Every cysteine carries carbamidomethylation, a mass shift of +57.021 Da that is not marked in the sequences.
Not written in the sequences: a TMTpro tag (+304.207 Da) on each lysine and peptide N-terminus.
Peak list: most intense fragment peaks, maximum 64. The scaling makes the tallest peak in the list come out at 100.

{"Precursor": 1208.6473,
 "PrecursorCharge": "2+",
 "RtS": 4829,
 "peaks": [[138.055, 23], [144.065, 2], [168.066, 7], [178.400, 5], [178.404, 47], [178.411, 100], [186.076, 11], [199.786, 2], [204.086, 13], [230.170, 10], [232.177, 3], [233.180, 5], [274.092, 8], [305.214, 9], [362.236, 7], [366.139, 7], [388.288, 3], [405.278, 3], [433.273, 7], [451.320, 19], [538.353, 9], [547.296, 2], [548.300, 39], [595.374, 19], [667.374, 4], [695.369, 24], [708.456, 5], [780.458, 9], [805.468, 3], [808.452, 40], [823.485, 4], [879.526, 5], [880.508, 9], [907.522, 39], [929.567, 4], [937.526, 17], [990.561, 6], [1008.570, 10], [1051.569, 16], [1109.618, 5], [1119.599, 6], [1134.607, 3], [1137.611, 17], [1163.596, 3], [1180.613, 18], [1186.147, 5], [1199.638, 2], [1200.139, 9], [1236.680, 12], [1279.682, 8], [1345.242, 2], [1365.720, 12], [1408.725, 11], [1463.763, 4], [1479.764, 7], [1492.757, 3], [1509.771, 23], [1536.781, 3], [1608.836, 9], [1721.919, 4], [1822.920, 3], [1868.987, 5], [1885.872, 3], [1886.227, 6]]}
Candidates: {"GADFLVTEVENGGS[Formyl]LGSK": "probable"}
Modified residues: formylation on S14
Monoisotopic mass: 2415.2779 Da
Precursor mass error: +0.9 ppm
Explained intensity: 62%
Bonds covered: 17 of 17
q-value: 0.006
From protein: Pyruvate kinase PKM (PKM, P14618)
Measured neutral mass: 2415.280 Da
Order taken from the database: none
Ions assigned: 305.214 -> tag ion, 362.236 -> b1, 405.278 -> a2, 433.273 -> b2, 451.320 -> y1, 538.353 -> y2, 548.300 -> b3, 595.374 -> y3, 667.374 -> a4, 695.369 -> b4, 708.456 -> y4, 780.458 -> a5, 805.468 -> y5-18, 808.452 -> b5, 823.485 -> y5, 879.526 -> a6, 880.508 -> y6, 907.522 -> b6, 937.526 -> y7, 990.561 -> b7-18, 1008.570 -> b7, 1051.569 -> y8, 1109.618 -> a8, 1119.599 -> b8-18, 1137.611 -> b8, 1163.596 -> y9-17, 1180.613 -> y9, 1199.638 -> prec-18^2, 1200.139 -> prec-17^2, 1236.680 -> b9, 1279.682 -> y10, 1365.720 -> b10, 1408.725 -> y11, 1479.764 -> b11, 1492.757 -> y12-17, 1509.771 -> y12, 1536.781 -> b12, 1608.836 -> y13, 1721.919 -> y14, 1868.987 -> y15

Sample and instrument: This sample is of Homo sapiens origin. Conditions of this sample: strain: HCT116; material: cell lysate; extract: soluble fraction after 48-58 °C heat gradient; multiplexed treatments: water control, O-acetyl-ADP-ribose, ADP-ribose, nicotinamide, NAD, AMP (1 mM each). Proteins were proteolysed with trypsin. Run on Orbitrap Fusion Lumos, fragmented with HCD.